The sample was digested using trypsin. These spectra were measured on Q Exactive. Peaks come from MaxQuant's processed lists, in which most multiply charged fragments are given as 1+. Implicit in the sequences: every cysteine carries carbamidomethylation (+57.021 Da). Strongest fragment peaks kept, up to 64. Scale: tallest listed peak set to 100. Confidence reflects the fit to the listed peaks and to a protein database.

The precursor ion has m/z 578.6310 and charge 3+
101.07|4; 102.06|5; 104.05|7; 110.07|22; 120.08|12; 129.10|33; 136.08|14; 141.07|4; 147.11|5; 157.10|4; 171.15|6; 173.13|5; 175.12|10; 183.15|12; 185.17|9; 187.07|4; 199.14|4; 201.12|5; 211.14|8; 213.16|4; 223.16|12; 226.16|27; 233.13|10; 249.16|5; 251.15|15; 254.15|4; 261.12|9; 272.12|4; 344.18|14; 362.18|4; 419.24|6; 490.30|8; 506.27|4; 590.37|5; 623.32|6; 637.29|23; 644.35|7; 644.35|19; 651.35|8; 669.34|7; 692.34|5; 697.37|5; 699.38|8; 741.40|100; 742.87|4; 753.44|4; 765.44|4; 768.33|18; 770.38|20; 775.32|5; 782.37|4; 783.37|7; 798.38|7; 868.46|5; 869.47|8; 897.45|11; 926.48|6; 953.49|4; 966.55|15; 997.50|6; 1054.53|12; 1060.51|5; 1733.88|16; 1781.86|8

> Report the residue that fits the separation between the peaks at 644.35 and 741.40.
Observed difference: 97.05. Matching residue: proline (P). Residue mass: 97.05.

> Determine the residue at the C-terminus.
That is arginine (R).

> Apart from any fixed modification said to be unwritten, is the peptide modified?
None.

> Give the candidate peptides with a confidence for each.
HLEAGEMPKPPQPFR
Assignment confidence: very high

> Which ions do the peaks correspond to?
* 175.12 = y1
* 419.24 = y3
* 644.35 = y5
* 741.40 = y6
* 966.55 = y8
* 251.15 = b2
* 637.29 = b6
* 768.33 = b7
* 669.34 = y12-NH3++
* 362.18 = b3-H2O
* 223.16 = a2
* 1733.88 = parent
* 187.07 = int. GE
* 226.16 = int. PK
* 101.07 = immonium Q
* 102.06 = immonium E
* 104.05 = immonium M
* 110.07 = immonium H
* 120.08 = immonium F

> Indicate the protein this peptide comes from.
STOP axonemal protein (Tb08.11J15.480, Q57YM5), residues 156 to 170.

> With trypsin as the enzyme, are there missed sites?
There are none.